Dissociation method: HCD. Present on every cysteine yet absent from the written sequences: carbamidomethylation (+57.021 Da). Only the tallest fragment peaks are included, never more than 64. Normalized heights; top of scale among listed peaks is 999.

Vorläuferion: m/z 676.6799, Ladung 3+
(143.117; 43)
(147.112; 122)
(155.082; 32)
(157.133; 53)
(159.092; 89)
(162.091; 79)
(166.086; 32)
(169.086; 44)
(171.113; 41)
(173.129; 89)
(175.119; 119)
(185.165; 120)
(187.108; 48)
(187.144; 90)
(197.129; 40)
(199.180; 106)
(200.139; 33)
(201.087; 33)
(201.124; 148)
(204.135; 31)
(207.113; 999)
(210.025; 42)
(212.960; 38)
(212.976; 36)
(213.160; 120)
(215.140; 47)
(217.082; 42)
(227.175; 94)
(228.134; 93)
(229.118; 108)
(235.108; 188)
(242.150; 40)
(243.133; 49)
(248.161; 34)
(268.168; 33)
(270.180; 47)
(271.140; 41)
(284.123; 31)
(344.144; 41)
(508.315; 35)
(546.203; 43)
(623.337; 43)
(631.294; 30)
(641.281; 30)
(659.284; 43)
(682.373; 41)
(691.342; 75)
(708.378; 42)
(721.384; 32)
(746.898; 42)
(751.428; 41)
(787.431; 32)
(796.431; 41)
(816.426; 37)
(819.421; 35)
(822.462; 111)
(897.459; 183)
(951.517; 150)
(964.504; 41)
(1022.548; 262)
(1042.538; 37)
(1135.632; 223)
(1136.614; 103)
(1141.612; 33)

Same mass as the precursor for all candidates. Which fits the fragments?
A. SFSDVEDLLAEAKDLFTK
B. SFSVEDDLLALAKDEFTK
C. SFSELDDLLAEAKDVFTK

A

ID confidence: confident
Explained peaks: y1 (147.112); internal LL-28 (199.180); internal AK (200.139); internal AE (201.087); internal VE-28 (201.124); a2 (207.113); internal LL (227.175); internal VE (229.118); b2 (235.108); y2 (248.161); internal DVE (344.144); y4 (508.315); y5 (623.337); y12^2 (682.373); y13^2 (746.898); y6 (751.428); y14-18^2 (787.431); y14^2 (796.431); y7 (822.462); y16^2 (897.459); y8 (951.517); y9 (1022.548); y10 (1135.632)